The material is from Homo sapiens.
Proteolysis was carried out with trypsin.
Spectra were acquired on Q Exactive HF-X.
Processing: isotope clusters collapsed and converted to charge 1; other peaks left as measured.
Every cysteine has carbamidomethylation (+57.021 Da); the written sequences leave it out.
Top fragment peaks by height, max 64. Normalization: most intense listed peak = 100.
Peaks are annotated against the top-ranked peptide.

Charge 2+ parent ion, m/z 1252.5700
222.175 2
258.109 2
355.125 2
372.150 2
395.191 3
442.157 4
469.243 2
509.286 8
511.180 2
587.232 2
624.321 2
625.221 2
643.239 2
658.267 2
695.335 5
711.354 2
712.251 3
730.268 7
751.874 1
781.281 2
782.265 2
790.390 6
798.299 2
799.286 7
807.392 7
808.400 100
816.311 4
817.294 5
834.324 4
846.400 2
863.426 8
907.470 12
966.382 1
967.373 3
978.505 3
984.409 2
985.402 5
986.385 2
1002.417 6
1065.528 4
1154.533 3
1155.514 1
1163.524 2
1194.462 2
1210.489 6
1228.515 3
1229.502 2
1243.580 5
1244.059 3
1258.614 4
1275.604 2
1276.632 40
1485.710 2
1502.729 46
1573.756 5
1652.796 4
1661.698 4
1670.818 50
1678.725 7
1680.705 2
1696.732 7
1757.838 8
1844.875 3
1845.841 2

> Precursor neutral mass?
In daltons, 2503.125, from (m/z − 1.00728) × 2.

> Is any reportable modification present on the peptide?
Yes. To be listed: a SILAC label on K25.

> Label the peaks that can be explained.
y2 222.18
y5 509.29
y6 624.32
y7 711.35
y8 808.40
y9 907.47
y10 978.51
y11 1065.53
y13 1276.63
y15 1502.73
y15^2 751.87
y16 1573.76
y17 1670.82
y18 1757.84
y19 1844.88
b2 258.11
b3 372.15
b8 834.32
b10 1002.42
b12 1228.52
b17 1696.73
y8-H2O 790.39
y13-H2O 1258.61
y15-NH3 1485.71
y17-H2O 1652.80
b3-NH3 355.13
b4-NH3 442.16
b6-NH3 643.24
b7-NH3 730.27
b8-H2O 816.31
b8-NH3 817.29
b10-H2O 984.41
b10-NH3 985.40
b12-H2O 1210.49
b17-H2O 1678.73
precursor-H2O^2 1243.58
precursor-NH3^2 1244.06
internal PAPE 395.19
internal PNSAV 469.24
internal PSDGTE 587.23

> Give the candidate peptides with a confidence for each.
QENSSNSSPAPEPNSAVPSDGTEAK[Label:2H(4)]
How sure: 99%